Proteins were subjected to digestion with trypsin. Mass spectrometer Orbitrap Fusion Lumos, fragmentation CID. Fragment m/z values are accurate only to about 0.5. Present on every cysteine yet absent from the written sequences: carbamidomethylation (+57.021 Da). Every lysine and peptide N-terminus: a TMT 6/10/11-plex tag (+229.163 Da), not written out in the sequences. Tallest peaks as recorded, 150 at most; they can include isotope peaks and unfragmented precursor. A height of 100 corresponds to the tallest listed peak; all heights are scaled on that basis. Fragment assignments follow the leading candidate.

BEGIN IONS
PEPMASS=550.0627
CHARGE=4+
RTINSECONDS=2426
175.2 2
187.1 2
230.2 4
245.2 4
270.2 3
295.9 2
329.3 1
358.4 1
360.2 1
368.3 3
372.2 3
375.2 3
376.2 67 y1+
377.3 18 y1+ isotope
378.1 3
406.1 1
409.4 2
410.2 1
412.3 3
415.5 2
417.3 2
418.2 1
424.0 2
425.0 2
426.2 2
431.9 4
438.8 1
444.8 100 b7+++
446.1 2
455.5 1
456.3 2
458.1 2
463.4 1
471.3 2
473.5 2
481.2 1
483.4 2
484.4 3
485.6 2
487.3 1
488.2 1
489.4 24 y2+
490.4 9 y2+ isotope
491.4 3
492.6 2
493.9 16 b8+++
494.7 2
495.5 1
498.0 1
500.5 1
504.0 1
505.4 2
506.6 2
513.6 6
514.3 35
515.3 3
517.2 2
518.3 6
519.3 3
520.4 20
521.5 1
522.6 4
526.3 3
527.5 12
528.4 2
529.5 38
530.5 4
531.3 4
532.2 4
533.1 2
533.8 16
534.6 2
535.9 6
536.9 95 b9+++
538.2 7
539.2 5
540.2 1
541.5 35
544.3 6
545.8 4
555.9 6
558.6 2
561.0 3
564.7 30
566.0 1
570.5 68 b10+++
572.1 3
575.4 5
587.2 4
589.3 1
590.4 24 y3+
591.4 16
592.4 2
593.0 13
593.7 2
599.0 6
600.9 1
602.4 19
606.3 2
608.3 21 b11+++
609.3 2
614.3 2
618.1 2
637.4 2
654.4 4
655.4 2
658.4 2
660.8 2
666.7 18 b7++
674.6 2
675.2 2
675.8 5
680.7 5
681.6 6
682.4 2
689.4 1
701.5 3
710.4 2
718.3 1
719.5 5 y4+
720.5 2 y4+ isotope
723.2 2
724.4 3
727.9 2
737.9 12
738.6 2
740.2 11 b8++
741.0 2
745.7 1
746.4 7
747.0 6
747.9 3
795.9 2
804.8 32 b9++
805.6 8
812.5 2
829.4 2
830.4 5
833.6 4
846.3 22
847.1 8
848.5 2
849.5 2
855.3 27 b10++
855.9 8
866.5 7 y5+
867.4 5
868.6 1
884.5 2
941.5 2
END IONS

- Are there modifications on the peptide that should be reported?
  No.

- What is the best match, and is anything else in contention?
  RKPCESDFETIK
Match confidence: 99%
Other contenders: none

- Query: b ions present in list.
  b7, b8, b9, b10 and b11.

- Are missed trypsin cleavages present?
  1 found, after R1.

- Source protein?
  Microtubule-associated serine/threonine-protein kinase 3 (MAST3, O60307), residues 360 to 371.

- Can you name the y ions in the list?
  y1, y2, y3, y4 and y5.